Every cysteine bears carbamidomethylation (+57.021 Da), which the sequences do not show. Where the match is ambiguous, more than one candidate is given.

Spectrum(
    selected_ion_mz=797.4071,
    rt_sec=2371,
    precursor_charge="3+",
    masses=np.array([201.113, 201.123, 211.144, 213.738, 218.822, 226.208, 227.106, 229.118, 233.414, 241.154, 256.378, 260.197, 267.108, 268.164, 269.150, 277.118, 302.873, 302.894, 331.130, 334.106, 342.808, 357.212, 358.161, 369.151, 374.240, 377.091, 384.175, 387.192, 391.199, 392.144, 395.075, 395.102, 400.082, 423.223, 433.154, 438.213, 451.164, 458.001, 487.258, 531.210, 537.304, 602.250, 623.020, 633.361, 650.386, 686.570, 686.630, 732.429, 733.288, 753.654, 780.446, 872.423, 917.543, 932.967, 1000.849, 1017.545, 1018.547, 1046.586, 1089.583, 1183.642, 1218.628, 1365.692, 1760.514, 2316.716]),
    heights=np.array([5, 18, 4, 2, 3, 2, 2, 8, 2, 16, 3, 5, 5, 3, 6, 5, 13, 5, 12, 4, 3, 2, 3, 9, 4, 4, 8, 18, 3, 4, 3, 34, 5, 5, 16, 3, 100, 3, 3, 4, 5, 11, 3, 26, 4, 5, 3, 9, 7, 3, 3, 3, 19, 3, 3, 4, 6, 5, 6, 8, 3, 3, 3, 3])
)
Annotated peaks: 260.197 -> y2+ +LK, 374.240 -> y3+ +N, 537.304 -> y4+ +Y, 650.386 -> y5+ +L, 917.543 -> y8+ +PAV, 1046.586 -> y9+ +E, 1183.642 -> y10+ +H, 269.150 -> b2+ +[Delta:H(2)C(2)]-IE, 384.175 -> b3+ +D, 531.210 -> b4+ +M[Oxidation], 602.250 -> b5+ +A, 733.288 -> b6+ +M, 357.212 -> y3-NH3+, 633.361 -> y5-NH3+, 732.429 -> y6-NH3+, 241.154 -> a2+, 268.164 -> PAV internal, 334.106 -> DM[Oxidation]A internal, 391.199 -> LYN internal
Sequences that fit:
#1 [Delta:H(2)C(2)]-IEDM[Oxidation]AMLTFLHEPAVLYNLK - 0.90
Calculated monoisotopic mass: 2389.2062 Da | Mass error: -2.8 ppm | Bond coverage: 12 of 19 | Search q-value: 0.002 | Neutral mass: 2389.199 Da | Stretches of unproven order: I1-E2, L7-L10, P13-V15, L19-K20

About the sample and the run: Origin (species): Mus musculus. Sample details: treatment: IgG control pull-down. The digesting enzyme was trypsin. Acquisition details: instrument Q Exactive, fragmentation HCD.